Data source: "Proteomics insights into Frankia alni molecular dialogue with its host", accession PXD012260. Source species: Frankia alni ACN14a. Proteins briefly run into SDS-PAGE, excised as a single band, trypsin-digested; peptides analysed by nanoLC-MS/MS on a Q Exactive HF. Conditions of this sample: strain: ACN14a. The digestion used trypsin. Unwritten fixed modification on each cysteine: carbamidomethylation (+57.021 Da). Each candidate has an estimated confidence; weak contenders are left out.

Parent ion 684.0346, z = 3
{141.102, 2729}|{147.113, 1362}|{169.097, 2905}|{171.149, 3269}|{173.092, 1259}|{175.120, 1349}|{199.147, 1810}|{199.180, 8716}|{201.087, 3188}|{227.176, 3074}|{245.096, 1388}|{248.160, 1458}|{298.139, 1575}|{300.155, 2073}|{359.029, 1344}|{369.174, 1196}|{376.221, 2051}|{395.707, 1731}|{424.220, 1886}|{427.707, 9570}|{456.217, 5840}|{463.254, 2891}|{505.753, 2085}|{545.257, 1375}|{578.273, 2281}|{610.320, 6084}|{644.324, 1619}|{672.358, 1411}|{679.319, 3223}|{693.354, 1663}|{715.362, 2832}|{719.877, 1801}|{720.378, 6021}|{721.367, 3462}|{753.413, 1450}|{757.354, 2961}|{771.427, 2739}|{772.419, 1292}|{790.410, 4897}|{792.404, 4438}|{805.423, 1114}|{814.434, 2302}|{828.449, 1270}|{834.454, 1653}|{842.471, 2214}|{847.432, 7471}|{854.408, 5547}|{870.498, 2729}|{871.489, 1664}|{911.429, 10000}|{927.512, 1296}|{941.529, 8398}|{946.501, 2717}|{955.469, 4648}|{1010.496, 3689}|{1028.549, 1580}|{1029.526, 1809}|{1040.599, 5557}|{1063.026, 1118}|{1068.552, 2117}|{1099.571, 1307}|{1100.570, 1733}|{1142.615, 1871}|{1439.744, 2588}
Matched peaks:
911.429,y9
427.707,y8^2
199.180,a2
941.529,b9
847.432,y9-64
610.320,y6
456.217,y9^2
1040.599,b10
854.408,y8
790.410,y8-64
1010.496,y10
227.176,b2
757.354,y7
463.254,y5
771.427,b7
870.498,b8
946.501,y10-64
505.753,y10^2
376.221,y4
424.220,y9-64^2
395.707,y8-64^2
693.354,y7-64
248.160,y2
753.413,b7-18
672.358,b6
245.096,int PM[+15.9949]
147.113,y1
173.092,int AT
Assignment: LIDDSKVVAVVGPM[+15.9949]FSGATK
Match confidence: secure
Other candidates: n/a
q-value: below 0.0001 | Protein match: Branched-chain amino acid ABC transporter (FRAAL0725, Q0RSR2) | Protein positions: 83-102 | Protein's organism: Frankia alni